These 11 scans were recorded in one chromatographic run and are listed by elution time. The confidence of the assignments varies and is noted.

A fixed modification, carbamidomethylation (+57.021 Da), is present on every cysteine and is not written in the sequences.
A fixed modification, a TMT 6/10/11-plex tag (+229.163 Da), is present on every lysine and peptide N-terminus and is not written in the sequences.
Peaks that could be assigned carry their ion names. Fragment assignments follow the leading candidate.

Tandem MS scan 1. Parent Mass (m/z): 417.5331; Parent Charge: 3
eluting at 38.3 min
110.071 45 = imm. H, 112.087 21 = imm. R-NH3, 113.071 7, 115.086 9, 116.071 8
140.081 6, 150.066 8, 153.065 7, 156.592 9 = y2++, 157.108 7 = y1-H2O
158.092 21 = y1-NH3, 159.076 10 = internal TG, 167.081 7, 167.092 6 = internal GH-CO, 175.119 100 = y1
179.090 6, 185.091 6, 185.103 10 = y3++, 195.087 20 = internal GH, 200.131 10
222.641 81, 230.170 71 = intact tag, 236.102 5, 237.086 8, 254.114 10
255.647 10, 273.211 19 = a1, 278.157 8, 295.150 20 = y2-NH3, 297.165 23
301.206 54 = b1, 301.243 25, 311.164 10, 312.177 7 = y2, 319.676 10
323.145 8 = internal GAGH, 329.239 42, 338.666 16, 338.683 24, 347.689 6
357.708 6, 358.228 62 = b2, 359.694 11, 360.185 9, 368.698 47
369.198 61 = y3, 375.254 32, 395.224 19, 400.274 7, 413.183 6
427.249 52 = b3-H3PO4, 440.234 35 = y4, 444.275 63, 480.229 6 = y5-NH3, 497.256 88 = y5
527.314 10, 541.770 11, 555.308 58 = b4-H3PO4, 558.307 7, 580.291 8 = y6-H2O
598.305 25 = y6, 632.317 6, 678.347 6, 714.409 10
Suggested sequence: AGS[Phospho]QTGAGHR
Conf.: 99%

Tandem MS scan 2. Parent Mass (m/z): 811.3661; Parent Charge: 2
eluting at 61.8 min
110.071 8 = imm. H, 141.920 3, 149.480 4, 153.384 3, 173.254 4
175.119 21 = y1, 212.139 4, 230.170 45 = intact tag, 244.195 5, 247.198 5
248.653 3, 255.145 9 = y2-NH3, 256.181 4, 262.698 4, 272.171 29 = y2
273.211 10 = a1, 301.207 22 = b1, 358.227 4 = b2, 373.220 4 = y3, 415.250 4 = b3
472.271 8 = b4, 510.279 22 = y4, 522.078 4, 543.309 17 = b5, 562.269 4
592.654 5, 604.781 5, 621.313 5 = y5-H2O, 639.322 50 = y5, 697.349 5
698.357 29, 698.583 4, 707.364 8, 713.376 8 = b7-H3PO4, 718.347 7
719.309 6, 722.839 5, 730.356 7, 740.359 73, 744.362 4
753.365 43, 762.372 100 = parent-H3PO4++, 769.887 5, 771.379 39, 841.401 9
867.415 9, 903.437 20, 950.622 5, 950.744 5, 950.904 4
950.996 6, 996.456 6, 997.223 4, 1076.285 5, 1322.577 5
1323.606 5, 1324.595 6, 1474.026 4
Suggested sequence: AGGGATS[Phospho]GDEHTPR
Conf.: 65%
Not ruled out: AGGGAT[Phospho]SGDEHTPR (confidence 35%)
Positional isomers that this scan does not fully resolve.

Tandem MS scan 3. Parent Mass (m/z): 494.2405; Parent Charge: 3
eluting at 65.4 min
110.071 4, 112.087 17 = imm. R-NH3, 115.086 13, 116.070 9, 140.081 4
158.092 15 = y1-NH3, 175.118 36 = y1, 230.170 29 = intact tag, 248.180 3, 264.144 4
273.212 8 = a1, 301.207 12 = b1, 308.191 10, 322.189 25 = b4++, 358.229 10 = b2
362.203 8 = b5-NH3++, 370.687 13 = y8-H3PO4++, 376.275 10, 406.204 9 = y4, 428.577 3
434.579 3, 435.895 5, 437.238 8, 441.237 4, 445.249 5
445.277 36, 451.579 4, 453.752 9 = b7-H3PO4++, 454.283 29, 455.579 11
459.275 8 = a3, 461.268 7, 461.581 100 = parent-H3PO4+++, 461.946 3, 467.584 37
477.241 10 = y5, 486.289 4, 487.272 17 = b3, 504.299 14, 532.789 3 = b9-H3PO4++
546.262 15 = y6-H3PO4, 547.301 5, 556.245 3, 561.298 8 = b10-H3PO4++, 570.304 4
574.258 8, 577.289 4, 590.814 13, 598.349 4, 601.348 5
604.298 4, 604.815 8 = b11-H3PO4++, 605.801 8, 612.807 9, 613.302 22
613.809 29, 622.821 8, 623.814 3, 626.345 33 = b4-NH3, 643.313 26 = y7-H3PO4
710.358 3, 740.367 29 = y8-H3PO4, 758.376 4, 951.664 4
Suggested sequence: AGERPPS[Phospho]ASGSR
Conf.: 99%

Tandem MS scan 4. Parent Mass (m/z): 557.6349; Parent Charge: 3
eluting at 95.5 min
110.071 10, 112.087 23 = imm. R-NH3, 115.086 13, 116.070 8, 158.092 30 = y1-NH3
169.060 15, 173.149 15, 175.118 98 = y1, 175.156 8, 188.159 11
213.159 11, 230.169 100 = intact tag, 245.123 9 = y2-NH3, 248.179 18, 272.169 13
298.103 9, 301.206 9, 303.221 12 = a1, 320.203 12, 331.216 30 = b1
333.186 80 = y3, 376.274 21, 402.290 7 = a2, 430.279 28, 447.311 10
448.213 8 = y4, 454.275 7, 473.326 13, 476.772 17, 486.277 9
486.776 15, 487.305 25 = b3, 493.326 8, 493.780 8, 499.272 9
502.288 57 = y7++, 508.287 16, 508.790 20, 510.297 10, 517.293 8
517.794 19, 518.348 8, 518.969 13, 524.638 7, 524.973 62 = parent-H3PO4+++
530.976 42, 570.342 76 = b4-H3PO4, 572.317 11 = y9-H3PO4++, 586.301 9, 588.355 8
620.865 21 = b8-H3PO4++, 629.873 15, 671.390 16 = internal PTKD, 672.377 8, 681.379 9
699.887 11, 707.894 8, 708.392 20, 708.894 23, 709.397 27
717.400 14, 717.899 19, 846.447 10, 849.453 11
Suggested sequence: TVGT[Phospho]PTKDASR
Conf.: 95%

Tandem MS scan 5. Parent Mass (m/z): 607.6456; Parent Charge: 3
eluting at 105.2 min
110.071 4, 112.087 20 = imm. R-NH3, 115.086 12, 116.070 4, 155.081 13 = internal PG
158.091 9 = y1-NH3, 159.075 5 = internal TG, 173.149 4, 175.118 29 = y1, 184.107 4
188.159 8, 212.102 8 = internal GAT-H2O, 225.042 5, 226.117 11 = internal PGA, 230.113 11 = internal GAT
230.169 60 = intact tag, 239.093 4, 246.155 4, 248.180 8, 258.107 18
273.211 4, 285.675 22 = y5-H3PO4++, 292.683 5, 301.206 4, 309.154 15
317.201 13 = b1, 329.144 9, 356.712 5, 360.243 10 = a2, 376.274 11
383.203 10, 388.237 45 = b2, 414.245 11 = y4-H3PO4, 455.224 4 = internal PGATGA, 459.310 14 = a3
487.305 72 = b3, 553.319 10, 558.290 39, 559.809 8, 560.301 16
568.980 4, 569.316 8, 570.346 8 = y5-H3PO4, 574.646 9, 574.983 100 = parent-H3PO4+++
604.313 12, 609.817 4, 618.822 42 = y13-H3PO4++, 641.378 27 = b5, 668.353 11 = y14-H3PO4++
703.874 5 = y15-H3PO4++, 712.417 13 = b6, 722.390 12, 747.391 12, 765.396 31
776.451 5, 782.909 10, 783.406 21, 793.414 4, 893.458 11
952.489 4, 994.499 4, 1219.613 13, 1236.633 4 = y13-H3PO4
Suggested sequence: SAVPGATGAPDRAVS[Phospho]R
Conf.: 98%

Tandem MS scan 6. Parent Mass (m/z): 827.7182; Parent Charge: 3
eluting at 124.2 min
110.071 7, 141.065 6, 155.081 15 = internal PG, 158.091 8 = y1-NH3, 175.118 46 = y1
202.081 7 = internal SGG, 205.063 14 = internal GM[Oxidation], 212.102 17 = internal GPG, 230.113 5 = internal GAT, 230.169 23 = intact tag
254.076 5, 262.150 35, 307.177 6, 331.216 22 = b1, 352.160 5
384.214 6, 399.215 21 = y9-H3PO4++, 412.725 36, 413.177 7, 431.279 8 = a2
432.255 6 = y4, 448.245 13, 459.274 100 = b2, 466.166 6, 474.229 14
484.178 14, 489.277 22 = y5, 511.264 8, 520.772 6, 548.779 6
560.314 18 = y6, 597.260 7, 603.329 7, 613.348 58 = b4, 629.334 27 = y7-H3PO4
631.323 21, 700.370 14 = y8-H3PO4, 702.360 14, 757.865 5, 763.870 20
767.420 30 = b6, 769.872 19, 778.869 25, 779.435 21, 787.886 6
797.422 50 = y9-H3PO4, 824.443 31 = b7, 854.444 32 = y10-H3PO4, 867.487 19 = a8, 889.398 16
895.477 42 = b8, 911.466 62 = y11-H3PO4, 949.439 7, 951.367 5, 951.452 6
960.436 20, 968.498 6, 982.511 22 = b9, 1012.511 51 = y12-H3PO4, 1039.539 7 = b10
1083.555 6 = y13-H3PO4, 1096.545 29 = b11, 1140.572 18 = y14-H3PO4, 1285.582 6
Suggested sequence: TQPGPGGASGGM[Oxidation]GATGGPAS[Phospho]AGGSLR
Conf.: 99%

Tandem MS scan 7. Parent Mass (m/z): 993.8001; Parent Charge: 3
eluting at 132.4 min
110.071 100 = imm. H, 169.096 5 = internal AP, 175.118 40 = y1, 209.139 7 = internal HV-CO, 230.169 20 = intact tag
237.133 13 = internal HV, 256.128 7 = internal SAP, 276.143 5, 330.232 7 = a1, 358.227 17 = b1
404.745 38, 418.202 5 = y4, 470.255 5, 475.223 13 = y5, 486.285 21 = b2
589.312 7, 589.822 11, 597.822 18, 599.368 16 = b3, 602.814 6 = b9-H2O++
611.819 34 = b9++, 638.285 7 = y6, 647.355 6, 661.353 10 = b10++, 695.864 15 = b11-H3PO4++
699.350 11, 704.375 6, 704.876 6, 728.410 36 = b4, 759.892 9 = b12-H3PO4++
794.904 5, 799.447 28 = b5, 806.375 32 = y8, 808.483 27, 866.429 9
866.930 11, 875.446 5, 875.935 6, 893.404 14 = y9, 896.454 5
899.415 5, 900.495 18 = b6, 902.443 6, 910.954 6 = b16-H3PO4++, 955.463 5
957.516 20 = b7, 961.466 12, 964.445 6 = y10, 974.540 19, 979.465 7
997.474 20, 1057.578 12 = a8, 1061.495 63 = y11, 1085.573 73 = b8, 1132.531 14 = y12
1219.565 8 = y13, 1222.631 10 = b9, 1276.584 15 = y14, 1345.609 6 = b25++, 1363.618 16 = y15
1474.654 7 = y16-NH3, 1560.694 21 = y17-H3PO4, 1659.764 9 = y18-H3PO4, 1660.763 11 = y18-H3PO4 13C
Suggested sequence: QQLEATGQHVS[Phospho]QSGSAPASPAYGGADR
Conf.: 99%

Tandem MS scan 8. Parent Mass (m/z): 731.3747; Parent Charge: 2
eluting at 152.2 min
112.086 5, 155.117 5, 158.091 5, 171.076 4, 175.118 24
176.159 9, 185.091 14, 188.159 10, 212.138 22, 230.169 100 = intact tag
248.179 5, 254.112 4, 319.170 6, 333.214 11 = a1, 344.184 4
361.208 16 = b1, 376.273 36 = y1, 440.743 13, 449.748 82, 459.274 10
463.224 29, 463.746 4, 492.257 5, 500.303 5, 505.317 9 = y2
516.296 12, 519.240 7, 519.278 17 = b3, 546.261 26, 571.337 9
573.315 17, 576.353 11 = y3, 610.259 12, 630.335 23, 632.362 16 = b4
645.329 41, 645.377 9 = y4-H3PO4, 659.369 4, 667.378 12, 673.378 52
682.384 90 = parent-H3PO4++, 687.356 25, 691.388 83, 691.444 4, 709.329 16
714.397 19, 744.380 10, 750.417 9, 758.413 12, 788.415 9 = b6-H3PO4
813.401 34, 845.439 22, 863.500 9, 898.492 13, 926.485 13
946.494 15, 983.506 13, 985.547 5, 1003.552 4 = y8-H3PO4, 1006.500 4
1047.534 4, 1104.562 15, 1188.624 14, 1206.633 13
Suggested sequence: MGTLSS[Phospho]AEK
Conf.: 85%
Not ruled out: MGTLS[Phospho]SAEK (confidence 15%)
Positional isomers that this scan does not fully resolve.

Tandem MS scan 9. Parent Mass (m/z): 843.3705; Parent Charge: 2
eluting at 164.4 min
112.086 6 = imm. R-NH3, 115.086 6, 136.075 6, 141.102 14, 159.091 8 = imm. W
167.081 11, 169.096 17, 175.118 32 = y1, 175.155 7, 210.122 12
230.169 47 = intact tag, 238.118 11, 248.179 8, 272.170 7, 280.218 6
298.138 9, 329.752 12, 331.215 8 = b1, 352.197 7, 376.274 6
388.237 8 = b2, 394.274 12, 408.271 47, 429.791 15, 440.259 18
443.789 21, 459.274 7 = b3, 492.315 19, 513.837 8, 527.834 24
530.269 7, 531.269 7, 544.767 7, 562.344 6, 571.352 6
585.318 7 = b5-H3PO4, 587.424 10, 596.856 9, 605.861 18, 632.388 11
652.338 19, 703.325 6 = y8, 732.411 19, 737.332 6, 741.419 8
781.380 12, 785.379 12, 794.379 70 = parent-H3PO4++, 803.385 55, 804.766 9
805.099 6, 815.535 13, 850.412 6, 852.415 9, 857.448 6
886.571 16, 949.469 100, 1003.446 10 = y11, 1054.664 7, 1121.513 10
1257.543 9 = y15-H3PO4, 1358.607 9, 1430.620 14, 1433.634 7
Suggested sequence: TGAGS[Phospho]GGWGGGGGGWR
Conf.: 90%

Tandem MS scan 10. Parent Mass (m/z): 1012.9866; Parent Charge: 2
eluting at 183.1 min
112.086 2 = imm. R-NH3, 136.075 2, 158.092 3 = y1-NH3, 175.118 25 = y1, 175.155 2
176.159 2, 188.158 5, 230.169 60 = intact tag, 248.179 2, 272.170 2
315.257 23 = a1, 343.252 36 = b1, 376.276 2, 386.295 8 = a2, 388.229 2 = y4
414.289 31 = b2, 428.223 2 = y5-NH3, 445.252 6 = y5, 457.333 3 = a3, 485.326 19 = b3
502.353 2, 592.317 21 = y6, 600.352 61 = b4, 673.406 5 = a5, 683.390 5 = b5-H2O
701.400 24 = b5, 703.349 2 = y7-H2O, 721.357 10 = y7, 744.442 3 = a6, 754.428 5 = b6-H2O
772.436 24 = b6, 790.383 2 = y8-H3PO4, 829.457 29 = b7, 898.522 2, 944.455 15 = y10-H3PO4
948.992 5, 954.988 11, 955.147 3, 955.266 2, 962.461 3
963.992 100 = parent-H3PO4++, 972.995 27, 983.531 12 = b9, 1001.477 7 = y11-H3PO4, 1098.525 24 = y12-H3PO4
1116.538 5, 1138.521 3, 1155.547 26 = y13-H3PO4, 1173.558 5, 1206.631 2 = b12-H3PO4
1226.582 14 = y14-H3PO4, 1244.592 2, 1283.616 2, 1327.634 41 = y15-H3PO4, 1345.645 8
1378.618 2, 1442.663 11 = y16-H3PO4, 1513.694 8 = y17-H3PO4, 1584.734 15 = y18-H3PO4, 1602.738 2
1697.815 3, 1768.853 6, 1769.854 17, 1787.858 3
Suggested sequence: LAADTAGPGPGS[Phospho]EFGGGVR
Conf.: 99%

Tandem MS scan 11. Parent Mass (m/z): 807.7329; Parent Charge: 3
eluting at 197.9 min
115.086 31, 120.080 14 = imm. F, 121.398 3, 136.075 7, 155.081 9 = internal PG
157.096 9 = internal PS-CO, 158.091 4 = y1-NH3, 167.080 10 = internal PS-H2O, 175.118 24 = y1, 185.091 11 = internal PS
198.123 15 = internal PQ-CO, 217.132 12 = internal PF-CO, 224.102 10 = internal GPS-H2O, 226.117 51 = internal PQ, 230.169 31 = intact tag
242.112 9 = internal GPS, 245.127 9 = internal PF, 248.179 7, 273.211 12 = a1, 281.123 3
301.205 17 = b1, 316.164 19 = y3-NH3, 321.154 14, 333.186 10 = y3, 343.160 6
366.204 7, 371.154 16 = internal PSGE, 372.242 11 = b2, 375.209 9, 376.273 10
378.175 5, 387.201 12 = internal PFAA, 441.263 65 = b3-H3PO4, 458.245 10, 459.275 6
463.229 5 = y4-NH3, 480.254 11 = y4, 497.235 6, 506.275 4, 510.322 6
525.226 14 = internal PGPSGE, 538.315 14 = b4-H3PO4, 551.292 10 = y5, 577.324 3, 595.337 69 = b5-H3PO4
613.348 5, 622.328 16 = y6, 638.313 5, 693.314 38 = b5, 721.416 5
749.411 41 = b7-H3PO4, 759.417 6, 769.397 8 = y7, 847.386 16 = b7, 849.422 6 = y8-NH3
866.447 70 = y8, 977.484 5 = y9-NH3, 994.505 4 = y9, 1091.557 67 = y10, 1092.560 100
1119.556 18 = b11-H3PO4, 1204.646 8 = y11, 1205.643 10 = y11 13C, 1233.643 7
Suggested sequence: AAS[Phospho]PGPGPSGELPQPFAAFGTR
Conf.: 99%

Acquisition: Source species: Chlamydomonas reinhardtii. Experimental condition: method: TMT 6-plex, Q Exactive Plus. The protease used was trypsin. Frag. method: HCD.